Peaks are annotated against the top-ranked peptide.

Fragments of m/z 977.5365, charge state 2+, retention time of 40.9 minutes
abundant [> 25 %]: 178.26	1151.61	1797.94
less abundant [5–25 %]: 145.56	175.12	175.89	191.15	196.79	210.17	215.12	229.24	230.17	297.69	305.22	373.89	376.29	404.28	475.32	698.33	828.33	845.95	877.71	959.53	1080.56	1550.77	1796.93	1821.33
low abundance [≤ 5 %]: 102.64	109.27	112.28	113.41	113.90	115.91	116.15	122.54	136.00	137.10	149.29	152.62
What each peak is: {"175.12": "y1 +R", "1080.56": "y8", "1151.61": "y9 +A", "1550.77": "y13", "404.28": "b1 +(+304.21)-V", "475.32": "b2 +A", "376.29": "a1", "305.22": "intact tag"}
Proposed peptides:
1. (+304.21)-VAVNDAHLLQYNHR [90%]
Modified residues: a TMTpro tag on the N-terminus
Monoisotopic mass: 1953.0505 Da
Precursor mass error: +4.0 ppm
Explained intensity: 24%
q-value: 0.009
Measured neutral mass: 1953.058 Da
Order taken from the database: V3-D5, H7-H13

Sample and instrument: The sample was obtained from Mus musculus. Sample conditions: material: heart. Proteolysis was carried out with trypsin. Fragmentation was carried out by HCD, with Orbitrap Fusion Lumos as the instrument.